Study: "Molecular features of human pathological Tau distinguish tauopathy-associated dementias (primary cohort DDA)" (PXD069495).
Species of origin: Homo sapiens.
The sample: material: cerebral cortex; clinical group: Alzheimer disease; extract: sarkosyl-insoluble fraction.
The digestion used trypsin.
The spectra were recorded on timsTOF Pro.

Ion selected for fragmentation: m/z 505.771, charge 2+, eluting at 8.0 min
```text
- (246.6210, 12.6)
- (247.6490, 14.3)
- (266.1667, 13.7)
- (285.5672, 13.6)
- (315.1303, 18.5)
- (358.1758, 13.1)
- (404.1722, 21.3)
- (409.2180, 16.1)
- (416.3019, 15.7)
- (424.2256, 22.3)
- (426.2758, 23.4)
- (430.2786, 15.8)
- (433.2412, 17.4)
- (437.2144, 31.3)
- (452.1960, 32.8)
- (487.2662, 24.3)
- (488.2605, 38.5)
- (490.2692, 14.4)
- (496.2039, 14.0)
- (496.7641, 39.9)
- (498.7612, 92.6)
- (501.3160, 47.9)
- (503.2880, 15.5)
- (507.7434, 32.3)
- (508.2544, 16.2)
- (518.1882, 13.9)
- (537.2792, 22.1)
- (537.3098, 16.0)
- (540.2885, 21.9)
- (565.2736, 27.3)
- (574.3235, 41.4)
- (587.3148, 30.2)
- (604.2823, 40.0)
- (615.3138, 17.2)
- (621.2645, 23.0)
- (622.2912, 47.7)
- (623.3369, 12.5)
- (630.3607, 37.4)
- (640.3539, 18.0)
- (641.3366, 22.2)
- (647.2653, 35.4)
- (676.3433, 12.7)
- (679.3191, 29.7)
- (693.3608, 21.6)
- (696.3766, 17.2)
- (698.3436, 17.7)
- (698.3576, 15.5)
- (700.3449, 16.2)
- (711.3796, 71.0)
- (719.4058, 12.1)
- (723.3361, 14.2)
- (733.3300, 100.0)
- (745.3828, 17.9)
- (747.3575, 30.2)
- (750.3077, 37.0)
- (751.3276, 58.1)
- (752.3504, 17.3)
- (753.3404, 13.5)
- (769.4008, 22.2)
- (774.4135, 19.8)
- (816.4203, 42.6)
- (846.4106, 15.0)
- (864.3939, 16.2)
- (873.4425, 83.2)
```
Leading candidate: EGIHANEIK
Conf.: almost certain
Elemental formula: C43H71N13O15 | Backbone bonds with an ion: 5 of 8 | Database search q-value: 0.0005 | Species: Homo sapiens
Assigned peaks:
733.3300: b7-18
711.3796: y6
751.3276: b7
622.2912: b6
574.3235: y5
604.2823: b6-18
496.7641: precursor-18(2+)
437.2144: b4
693.3608: y6-18
315.1303: ANE internal
508.2544: b5
409.2180: a4
503.2880: y4
846.4106: b8-18